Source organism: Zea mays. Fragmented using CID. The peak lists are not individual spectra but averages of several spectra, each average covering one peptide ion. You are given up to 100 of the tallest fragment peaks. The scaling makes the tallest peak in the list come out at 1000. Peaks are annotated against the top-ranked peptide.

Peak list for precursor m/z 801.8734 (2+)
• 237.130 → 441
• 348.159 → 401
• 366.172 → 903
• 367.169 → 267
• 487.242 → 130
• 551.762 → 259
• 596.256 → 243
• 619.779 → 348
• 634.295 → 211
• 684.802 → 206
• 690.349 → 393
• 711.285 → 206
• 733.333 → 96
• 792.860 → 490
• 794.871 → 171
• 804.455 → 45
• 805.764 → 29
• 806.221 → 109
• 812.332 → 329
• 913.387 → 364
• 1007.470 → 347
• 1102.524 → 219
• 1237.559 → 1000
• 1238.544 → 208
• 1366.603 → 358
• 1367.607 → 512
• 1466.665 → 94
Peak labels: 596.256 is y4, 711.285 is y5, 812.332 is y6, 913.387 is y7, 1237.559 is y10, 1366.603 is y11, 733.333 is y12++, 237.130 is b2, 366.172 is b3, 690.349 is b6, 1007.470 is b9, 348.159 is b3-H2O, 792.860 is prec-H2O++, 367.169 is b3 isotope, 1238.544 is y10 isotope, 1367.607 is y11 isotope
Assignment: HVEPQVTTDEYER
Probability: 99%
Competing matches: n/a
Modifications: none
Elemental formula: C68H103N19O26
Monoisotopic mass: 1601.7322 Da
Bond coverage: 7 of 12